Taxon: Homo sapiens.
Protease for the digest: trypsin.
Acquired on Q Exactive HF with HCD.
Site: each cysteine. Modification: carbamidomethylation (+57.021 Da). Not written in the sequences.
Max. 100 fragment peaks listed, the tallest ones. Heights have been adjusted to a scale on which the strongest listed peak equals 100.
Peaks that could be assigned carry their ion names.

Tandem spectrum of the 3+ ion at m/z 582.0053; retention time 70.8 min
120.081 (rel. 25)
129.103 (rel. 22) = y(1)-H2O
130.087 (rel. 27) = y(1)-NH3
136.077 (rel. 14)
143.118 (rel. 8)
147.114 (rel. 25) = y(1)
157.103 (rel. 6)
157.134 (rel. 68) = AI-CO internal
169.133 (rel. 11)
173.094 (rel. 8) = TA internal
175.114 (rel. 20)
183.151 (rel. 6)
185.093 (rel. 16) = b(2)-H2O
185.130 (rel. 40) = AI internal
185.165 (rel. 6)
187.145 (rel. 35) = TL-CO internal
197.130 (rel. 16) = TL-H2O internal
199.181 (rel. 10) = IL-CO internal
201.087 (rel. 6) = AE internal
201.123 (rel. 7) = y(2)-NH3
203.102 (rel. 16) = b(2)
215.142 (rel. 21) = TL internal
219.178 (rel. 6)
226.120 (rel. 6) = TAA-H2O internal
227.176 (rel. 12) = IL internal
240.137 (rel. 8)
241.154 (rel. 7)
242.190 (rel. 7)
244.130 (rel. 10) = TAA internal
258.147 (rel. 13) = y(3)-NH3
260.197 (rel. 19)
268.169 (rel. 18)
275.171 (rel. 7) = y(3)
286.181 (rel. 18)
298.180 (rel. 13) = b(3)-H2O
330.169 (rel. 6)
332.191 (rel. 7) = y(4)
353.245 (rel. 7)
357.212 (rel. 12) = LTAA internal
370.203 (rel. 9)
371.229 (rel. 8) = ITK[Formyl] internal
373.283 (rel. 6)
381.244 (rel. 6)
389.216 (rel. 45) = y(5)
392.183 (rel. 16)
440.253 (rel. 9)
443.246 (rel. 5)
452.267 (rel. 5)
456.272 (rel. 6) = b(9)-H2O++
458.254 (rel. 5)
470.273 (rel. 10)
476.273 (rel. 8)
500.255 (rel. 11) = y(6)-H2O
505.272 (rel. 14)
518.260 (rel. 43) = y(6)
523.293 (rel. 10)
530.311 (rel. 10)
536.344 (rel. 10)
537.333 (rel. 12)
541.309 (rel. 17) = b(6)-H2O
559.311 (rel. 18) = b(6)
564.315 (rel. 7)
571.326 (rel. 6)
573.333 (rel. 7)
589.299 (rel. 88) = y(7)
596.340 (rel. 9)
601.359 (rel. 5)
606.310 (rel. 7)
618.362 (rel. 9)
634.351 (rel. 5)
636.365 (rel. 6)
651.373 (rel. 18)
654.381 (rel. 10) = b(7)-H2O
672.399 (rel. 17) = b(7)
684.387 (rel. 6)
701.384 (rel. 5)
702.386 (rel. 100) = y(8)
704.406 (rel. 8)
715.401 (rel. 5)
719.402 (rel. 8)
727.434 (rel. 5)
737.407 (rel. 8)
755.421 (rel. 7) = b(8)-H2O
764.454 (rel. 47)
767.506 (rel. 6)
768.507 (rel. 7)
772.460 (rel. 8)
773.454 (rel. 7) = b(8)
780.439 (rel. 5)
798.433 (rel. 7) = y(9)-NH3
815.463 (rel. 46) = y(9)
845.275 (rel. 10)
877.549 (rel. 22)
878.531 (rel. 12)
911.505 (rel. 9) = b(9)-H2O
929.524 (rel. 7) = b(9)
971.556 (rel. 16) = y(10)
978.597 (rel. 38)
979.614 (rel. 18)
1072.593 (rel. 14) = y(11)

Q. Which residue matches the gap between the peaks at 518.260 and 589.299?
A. Spacing 71.039 -> alanine (A), residue mass 71.037.

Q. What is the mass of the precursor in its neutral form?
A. With 1.00728 as the proton mass, (m/z − 1.00728) × 3 = 1742.994 Da.

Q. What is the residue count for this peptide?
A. Peptide length = 18 residues.

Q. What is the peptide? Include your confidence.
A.
1) TTLTAAITK[Formyl]ILAEGGGAK, probability 90%

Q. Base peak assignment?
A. m/z 702.386, ion y(8), the last 8 residues (LAEGGGAK), charge 1+.

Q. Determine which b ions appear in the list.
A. b2, b6, b7, b8 and b9.